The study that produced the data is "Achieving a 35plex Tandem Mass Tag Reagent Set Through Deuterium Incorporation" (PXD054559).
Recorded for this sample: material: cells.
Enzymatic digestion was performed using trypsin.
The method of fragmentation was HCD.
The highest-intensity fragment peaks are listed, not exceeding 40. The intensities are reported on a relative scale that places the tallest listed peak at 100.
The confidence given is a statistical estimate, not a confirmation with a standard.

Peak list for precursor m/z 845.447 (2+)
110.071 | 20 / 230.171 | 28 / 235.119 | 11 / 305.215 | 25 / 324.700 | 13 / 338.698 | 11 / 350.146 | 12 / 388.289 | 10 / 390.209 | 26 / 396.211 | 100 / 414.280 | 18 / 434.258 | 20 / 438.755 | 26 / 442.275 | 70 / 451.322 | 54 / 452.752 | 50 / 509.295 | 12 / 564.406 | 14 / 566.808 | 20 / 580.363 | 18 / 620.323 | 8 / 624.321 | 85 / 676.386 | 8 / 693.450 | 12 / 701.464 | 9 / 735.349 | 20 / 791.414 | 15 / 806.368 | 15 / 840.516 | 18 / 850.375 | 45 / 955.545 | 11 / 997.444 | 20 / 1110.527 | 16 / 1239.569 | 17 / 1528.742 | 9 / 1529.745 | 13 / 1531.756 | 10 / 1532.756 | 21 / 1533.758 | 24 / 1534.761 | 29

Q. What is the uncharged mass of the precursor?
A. By the relation M = (m/z − 1.00728) × 2, M is 1688.879 Da.

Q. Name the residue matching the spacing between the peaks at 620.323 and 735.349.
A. Delta = 115.026; match: aspartate (D) (residue mass 115.027).

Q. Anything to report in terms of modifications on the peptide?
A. Yes. Modification entry: a TMTpro tag on the N-terminus and a TMTpro tag on K9.

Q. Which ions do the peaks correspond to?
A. 451.322: y1; 580.363: y2; 693.450: y3; 840.516: y4; 955.545: y5; 434.258: b1; 620.323: b3; 735.349: b4; 850.375: b5; 997.444: b6; 1110.527: b7; 1239.569: b8; 305.215: whole tag

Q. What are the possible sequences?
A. [+304.2071]-EGEDDFLEK[+304.2071] [very strong]

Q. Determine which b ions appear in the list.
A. b1, b3, b4, b5, b6, b7 and b8.